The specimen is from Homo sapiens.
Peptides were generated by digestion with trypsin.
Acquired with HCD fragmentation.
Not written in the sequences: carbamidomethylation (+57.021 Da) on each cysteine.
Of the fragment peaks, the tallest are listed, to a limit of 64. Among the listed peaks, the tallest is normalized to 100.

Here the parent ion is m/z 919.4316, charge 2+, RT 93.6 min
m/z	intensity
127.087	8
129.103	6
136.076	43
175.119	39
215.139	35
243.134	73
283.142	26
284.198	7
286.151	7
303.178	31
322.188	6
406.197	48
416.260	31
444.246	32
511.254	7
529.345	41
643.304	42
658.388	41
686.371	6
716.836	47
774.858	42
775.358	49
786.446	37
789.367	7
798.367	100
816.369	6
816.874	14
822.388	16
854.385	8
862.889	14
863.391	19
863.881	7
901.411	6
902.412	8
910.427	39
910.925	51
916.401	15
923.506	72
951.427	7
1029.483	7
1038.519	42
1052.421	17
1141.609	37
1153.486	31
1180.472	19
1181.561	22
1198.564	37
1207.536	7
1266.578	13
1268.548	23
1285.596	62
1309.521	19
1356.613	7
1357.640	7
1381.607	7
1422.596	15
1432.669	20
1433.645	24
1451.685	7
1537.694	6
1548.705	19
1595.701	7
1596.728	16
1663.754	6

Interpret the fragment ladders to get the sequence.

At charge 2+, a precursor m/z of 919.4316 gives a neutral mass of 1836.849 Da.

The y-ion series, read from the C-terminus, with a start of 19.018 (water plus a proton):
y1 175.119: +156.101 = R
y2 303.178: +128.059 = Q
y3 416.260: +113.082 = L/I
y4 529.345: +113.085 = L/I
y5 658.388: +129.043 = E
y6 786.446: +128.058 = Q
y7 923.506: +137.060 = H
y9 1198.564: +275.058 = a gap that could be C(+57.02) + D
y10 1285.596: +87.032 = S
y11 1432.669: +147.073 = F
Delta (MH+ - last y): 405.19 = a stretch that the mass alone does not identify

b series, reading in from the N-terminus, initial value a proton (1.007):
b2 243.134: +242.127 = a gap that could be E + L/I, or K + N
b3 406.197: +163.063 = Y
b? 1052.421: +646.224 = a stretch that the mass alone does not identify
b? 1180.472: +128.051 = Q
b? 1309.521: +129.049 = E
b? 1422.596: +113.075 = L/I
b? 1663.754: +241.158 = a gap that could be L/I + Q
Taking water and the last b ion from MH+ leaves 156.09 = R

These singly charged ions give only part of the sequence: [gap 242.127]YFS[gap 275.058]HQELLQR. Leu and Ile weigh the same, so both are written L.

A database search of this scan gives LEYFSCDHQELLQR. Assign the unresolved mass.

Gap 242.127 -> LE (242.127)
Gap 275.058 -> C[Carbamidomethyl]D (275.058)
The peptide's calculated mass is 1836.846 Da.

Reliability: near certain, 99%
Peak assignments: imm Y (136.076), y1 (175.119), a2 (215.139), b2 (243.134), y2-NH3 (286.151), y2 (303.178), b3 (406.197), y3 (416.260), y8-NH3 2+ (511.254), y4 (529.345), y10 2+ (643.304), y5 (658.388), y11 2+ (716.836), y6 (786.446), y12-H2O 2+ (789.367), y12 2+ (798.367), y13 2+ (862.889), y13 2+ isotope (863.391), p-H2O 2+ (910.427), p-NH3 2+ (910.925), y7 (923.506), b8 (1052.421), b9 (1180.472), y9 (1198.564), y10 (1285.596), b10 (1309.521), b11 (1422.596), y11 (1432.669), b13 (1663.754)